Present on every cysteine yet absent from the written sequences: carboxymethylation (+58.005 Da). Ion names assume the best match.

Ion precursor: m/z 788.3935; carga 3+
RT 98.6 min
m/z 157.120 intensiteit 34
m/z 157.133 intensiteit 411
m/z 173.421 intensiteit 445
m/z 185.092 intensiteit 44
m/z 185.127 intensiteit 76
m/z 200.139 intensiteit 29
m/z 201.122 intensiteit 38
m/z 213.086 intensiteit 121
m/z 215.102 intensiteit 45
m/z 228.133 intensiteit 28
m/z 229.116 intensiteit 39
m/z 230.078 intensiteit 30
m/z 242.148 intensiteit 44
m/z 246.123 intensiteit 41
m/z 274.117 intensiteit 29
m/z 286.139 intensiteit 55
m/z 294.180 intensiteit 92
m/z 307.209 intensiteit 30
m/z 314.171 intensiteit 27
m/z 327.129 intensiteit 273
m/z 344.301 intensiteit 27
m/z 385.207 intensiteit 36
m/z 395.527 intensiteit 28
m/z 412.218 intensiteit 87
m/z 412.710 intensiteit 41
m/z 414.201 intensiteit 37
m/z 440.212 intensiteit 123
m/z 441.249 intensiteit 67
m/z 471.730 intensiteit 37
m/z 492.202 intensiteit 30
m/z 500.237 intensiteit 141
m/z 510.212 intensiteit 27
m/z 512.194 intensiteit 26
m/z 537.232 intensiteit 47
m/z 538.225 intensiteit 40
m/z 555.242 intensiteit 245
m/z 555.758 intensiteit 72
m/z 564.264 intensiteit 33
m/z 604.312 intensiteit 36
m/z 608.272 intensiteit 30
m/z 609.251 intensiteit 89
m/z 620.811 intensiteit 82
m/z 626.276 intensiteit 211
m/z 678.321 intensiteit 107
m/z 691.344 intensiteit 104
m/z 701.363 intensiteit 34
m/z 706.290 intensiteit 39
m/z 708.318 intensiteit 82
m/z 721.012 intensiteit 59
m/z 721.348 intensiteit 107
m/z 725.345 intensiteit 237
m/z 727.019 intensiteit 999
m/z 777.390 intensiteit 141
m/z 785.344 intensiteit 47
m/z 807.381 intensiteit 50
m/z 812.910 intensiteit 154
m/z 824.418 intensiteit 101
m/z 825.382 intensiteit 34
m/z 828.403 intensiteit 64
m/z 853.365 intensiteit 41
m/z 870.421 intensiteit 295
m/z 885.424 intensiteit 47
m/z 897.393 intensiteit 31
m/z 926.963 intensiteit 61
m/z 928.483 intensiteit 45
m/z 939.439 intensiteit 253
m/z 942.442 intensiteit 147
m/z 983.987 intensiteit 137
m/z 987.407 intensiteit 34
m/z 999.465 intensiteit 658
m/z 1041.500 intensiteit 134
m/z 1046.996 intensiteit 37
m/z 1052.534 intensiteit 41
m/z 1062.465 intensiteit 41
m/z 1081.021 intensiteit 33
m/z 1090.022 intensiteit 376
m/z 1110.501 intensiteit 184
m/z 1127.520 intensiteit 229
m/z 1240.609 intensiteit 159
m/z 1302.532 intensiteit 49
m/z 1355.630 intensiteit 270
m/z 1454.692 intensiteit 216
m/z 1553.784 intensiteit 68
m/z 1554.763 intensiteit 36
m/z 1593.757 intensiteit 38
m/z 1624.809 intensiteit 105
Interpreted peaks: y2 +FK = 294.180 | y3 +F = 441.249 | y4 +Y = 604.312 | y5 +S = 691.344 | y6 +H = 828.403 | y7 +G = 885.424 | y8 +G = 942.442 | y8++ = 471.730 | y9 +G = 999.465 | y9++ = 500.237 | y10 +Q = 1127.520 | y10++ = 564.264 | y11 +L = 1240.609 | y11++ = 620.811 | y12 +D = 1355.630 | y12++ = 678.321 | y13 +V = 1454.692 | y14 +V = 1553.784 | y14++ = 777.390 | y15 +A = 1624.809 | y15++ = 812.910 | y16++ +D = 870.421 | y17++ +L = 926.963 | y18++ +N = 983.987 | y19++ +D = 1041.500 | y20++ +P = 1090.022 | y20+++ = 727.019 | b2 +AI = 185.127 | y10-NH3 = 1110.501 | y10-NH3++ = 555.758 | y20-H2O++ = 1081.021 | b7-H2O = 721.348 | a2 = 157.133 | int PD-CO = 185.092 | int NL-CO = 200.139 | int LD-CO = 201.122 | int PD = 213.086 | int VD = 215.102 | int NL = 228.133 | int LD = 229.116 | int DN = 230.078 | int LQ = 242.148 | int DAV = 286.139 | int VVD = 314.171 | int PDN = 327.129 | int DAVV = 385.207 | int IPDN = 440.212 | int PDNLD = 555.242 | int PDNLDA = 626.276
First choice: AIPDNLDAVVDLQGGGHSYFFK
How sure: confident, 99%
Molecular formula: C108H159N27O33
Theoretical neutral mass: 2362.1594 Da
Matched intensity: 75%
Bond coverage: 19 of 21
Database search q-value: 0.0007
Source protein: 72 kDa type IV collagenase (MMP2, P08253)
Residues: 612-633
Taxon: Homo sapiens
Observed mass: 2362.159 Da
Specificity: one end was not made by the enzyme
Stretches of unproven order: A1-I2, F21-K22

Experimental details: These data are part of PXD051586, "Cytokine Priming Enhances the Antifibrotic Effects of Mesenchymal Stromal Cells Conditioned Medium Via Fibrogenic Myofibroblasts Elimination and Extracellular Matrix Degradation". The analysed material came from Homo sapiens. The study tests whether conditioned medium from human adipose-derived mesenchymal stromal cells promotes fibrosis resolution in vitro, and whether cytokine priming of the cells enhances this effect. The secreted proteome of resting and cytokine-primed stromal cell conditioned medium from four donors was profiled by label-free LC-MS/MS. Sample details: strain: adipose-derived mesenchymal stromal cells; material: conditioned medium; treatment: none (resting); extract: proteins retained on 3 kDa filter. Digestion: trypsin. Instrument = Orbitrap Fusion.